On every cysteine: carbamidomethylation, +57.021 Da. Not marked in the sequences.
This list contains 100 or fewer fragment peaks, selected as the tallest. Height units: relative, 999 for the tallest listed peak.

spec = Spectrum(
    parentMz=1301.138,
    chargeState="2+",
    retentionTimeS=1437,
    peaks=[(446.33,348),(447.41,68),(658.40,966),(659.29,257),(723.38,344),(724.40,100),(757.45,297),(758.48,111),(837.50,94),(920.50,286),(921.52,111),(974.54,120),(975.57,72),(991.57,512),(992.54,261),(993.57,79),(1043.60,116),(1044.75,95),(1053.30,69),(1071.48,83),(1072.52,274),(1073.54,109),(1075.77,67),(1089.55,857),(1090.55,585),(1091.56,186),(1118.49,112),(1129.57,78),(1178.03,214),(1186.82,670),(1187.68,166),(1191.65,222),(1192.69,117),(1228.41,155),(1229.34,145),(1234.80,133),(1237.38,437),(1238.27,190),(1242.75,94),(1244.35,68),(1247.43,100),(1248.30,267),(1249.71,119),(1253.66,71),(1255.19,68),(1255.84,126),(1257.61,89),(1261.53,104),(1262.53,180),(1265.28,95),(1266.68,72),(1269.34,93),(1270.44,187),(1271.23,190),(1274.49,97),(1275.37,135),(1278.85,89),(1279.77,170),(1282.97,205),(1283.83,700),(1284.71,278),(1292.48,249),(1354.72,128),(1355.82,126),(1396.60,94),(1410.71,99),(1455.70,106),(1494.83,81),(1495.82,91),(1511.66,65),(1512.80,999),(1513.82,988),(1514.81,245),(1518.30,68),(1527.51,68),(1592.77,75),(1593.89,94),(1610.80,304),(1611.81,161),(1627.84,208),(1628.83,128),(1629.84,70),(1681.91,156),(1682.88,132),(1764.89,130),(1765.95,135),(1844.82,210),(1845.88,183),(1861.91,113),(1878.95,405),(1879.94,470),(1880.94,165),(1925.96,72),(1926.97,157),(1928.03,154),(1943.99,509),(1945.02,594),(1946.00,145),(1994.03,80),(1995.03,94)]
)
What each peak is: 446.33 (y4) | 658.40 (y6) | 757.45 (y7) | 920.50 (y8) | 991.57 (y9) | 1191.65 (y11) | 1354.72 (y12) | 1455.70 (y13) | 1512.80 (y14) | 1627.84 (y15) | 1764.89 (y16) | 1878.95 (y17) | 1994.03 (y18) | 1186.82 (y21²⁺) | 1237.38 (y22²⁺) | 723.38 (b6) | 837.50 (b7) | 974.54 (b8) | 1089.55 (b9) | 1410.71 (b12) | 1511.66 (b13) | 1610.80 (b14) | 1681.91 (b15) | 1844.82 (b16) | 1943.99 (b17) | 1494.83 (y14-H2O) | 1495.82 (y14-NH3) | 1861.91 (y17-NH3) | 1071.48 (b9-H2O) | 1072.52 (b9-NH3) | 1129.57 (b10-NH3) | 1592.77 (b14-H2O) | 1925.96 (b17-H2O) | 1926.97 (b17-NH3) | 1118.49 (a10 or y20²⁺) | 447.41 (y4+i) | 659.29 (y6+i) | 724.40 (b6+i) | 758.48 (y7+i) | 921.52 (y8+i) | 975.57 (b8+i) | 992.54 (y9+i) | 1073.54 (b9-NH3+i) | 1192.69 (y11+i) | 1355.82 (y12+i) | 1513.82 (y14+i) | 1611.81 (b14+i) | 1628.83 (y15+i) | 1682.88 (b15+i) | 1765.95 (y16+i) | 1845.88 (b16+i) | 1879.94 (y17+i) | 1928.03 (b17-NH3+i) | 1945.02 (b17+i) | 1995.03 (y18+i)
Ranked matches:
* KTHIQDNHDGTYTVAYVPDLTGR (secure)
Modifications: none
Matched intensity: 67%
Bonds covered: 16 of 22
Protein match: Filamin A (FLNA, F7BH02)
Taxon: Equus caballus

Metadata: The origin of the sample is Equus caballus. The digesting enzyme was trypsin. The instrument in this experiment was Orbitrap Fusion. Fragment tolerance: 0.5 m/z.